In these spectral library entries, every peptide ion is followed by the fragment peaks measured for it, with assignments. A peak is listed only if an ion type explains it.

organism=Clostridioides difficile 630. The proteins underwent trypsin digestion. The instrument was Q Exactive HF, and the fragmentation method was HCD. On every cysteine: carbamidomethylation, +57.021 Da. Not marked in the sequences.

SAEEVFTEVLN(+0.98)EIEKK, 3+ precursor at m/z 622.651
{102.055, 177} [imm. E]
{120.081, 369} [imm. F]
{129.102, 285} [y1-H2O+]
{130.087, 97} [y1-NH3+]
{131.082, 999} [a2+]
{147.113, 113} [y1+]
{159.077, 468} [b2+]
{201.124, 134} [internal EV-CO]
{213.087, 94} [internal TE-H2O]
{229.119, 83} [internal EV]
{231.098, 111} [internal TE]
{241.082, 92} [internal EE-H2O]
{243.134, 112} [internal EI]
{259.094, 251} [internal EE]
{275.208, 209} [y2+]
{288.120, 51} [b3+]
{330.169, 51} [internal TEV]
{340.151, 84} [internal EEV-H2O]
{358.161, 168} [internal EEV]
{360.153, 71} [internal FTE-H2O]
{378.166, 40} [internal FTE]
{404.250, 49} [y3+]
{417.162, 95} [b4+]
{477.235, 34} [internal EVFT]
{487.207, 39} [internal N(+0.98)EIE]
{516.233, 35} [b5+]
{517.335, 94} [y4+]
{646.378, 216} [y5+]
{675.862, 52} [y11++]
{725.393, 39} [y12++]
{761.406, 539} [y6+]
{874.486, 426} [y7+]
{973.562, 168} [y8+]
{1102.599, 150} [y9+]
{1350.716, 102} [y11+]
Confidence in the match: 0.99